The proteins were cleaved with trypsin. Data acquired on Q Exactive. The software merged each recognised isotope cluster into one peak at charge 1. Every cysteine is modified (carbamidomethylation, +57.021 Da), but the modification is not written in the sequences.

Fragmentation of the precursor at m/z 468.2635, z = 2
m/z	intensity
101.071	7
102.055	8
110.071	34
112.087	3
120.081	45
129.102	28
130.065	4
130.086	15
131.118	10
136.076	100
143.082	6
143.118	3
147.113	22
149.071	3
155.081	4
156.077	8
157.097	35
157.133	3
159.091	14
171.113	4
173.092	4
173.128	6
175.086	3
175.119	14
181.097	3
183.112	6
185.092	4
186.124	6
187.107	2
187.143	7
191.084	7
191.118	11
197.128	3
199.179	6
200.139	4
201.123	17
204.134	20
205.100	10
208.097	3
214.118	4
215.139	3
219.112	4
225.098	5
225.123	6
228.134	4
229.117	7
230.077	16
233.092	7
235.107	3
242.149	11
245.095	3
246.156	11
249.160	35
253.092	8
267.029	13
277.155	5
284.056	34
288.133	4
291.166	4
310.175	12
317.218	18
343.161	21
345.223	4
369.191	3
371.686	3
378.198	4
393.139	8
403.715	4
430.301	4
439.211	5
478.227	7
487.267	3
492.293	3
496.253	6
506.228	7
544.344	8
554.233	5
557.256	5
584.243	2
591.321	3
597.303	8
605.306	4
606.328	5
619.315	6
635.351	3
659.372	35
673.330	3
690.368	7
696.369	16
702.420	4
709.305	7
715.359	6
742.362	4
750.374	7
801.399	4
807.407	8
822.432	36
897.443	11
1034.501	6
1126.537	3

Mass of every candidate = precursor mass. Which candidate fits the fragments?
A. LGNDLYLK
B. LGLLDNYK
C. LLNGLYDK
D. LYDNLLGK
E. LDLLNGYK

The answer is D.

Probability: 99%
Labelled peaks:
136.076	imm(Y)
822.432	y7
249.160	a2
659.372	y6
129.102	y1-H2O
147.113	y1
343.161	internal DNL
204.134	y2
317.218	y3
130.086	y1-NH3
544.344	y5
393.139	internal YDN
506.228	b4
478.227	a4
186.124	y2-H2O
715.359	b6-NH3
277.155	b2
430.301	y4
187.107	y2-NH3